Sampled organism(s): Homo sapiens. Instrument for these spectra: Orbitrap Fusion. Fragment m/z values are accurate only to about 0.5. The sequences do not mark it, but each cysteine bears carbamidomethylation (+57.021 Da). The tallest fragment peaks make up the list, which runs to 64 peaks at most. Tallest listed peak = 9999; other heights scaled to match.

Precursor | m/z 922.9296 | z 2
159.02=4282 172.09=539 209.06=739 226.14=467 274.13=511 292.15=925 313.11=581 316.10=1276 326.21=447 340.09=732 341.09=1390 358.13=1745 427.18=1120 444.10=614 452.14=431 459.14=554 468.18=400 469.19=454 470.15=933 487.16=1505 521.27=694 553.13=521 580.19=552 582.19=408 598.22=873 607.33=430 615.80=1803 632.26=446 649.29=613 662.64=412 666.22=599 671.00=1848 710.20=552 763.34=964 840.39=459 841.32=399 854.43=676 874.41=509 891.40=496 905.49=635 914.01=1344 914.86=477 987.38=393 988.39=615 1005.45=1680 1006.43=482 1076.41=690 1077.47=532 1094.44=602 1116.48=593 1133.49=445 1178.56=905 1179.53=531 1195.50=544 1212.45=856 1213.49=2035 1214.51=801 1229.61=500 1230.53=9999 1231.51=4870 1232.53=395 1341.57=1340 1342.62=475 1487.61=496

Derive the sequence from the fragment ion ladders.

Precursor neutral mass is 1843.845 Da (m/z 922.9296, charge state 2+).

With water plus a proton (19.018) as the starting point, the y ladder from the C-terminus reads:
y2 292.15: +273.13 = a gap consistent with C(+57.02) + L/I, or S + W
y4 521.27: +229.12 = a gap consistent with D + N, or K/Q + T
y5 649.29: +128.02 = K/Q
y6 763.34: +114.05 = N
y7 891.40: +128.06 = K/Q
y8 1005.45: +114.05 = N
y9 1133.49: +128.04 = K/Q
y10 1230.53: +97.04 = P
y12 1487.61: +257.08 = a gap consistent with A + W, or C(+57.02) + P, or E + K/Q, or R + T
From the end of the y ladder to the whole peptide (MH+): 357.24 = a gap (residues unknown)

b series, reading in from the N-terminus, initial value a proton (1.007):
b2 172.09: +171.08 = a gap consistent with G + N
b3 358.13: +186.04 = W
b4 487.16: +129.03 = E
b(n) 840.39: +353.23 = a gap (residues unknown)

From b 487.16, y 1230.53 and the neutral mass: 128.17 = K/Q

Together the steps give [gap 171.08]WE(K/Q)P(K/Q)N(K/Q)N(K/Q)[gap 229.12][gap 273.13], with each open stretch written as its mass.

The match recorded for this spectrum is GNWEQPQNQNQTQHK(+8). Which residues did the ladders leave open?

171.08 = GN (calculated 171.064)
229.12 = TQ (calculated 229.106)
273.13 = HK(+8) (calculated 273.168)
The whole peptide comes to 1843.844 Da, against 1843.845 measured.

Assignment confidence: near certain, 99%
Annotation:
y2	292.15
y4	521.27
y5	649.29
y6	763.34
y7	891.40
y8	1005.45
y9	1133.49
y10	1230.53
y10 2+	615.80
y12	1487.61
b2	172.09
b3	358.13
b4	487.16
b7	840.39
y2-H2O	274.13
y5-NH3	632.26
y7-NH3	874.41
y8-H2O	987.38
y8-NH3	988.39
y9-NH3	1116.48
y10-NH3	1213.49
y11-NH3	1341.57
y11-H2O 2+	671.00
b3-H2O	340.09
b3-NH3	341.09
b4-H2O	469.19
b4-NH3	470.15
b5-NH3	598.22
b10-H2O	1178.56
a4	459.14
precursor-H2O 2+	914.01
imm. W	159.02
y8 isotope	1006.43
y10-NH3 isotope	1214.51
y10 isotope	1231.51
y11-NH3 isotope	1342.62